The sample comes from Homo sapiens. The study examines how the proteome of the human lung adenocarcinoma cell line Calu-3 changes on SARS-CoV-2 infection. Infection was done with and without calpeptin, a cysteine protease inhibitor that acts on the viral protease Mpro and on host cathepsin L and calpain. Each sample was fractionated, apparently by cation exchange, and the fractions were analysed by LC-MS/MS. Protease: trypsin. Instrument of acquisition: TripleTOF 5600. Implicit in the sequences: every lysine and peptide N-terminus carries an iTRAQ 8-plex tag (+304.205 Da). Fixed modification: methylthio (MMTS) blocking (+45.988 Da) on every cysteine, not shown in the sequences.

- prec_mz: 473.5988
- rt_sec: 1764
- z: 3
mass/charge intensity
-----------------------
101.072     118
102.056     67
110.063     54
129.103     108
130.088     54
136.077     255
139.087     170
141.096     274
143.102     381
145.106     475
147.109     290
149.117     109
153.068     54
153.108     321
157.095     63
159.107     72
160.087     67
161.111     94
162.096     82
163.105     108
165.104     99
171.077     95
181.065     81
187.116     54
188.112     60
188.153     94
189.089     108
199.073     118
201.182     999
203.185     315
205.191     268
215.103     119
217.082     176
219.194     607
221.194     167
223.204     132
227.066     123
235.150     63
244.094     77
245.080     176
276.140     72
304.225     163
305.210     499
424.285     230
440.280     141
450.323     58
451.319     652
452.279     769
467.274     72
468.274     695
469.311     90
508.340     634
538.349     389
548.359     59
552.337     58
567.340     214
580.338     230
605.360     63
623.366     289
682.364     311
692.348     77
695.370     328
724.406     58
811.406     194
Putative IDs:
- FQDTDGK: 99%
Precursor mass error: +5.8 ppm; Matched intensity: 29%; Bonds covered: 6 of 6; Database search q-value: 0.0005; Protein: 6-phosphogluconate dehydrogenase, decarboxylating (PGD, P52209); Residues: 242-248; Protein's organism: Homo sapiens; Precursor neutral mass: 1417.775 Da; Stretches of unproven order: none
Identified fragments:
| m/z | ion |
|---|---|
| 101.072 | Q immonium |
| 305.210 | cleaved tag |
| 424.285 | a1 |
| 451.319 | y1 |
| 452.279 | b1 |
| 508.340 | y2 |
| 552.337 | a2 |
| 580.338 | b2 |
| 605.360 | y3-H2O |
| 623.366 | y3 |
| 695.370 | b3 |
| 724.406 | y4 |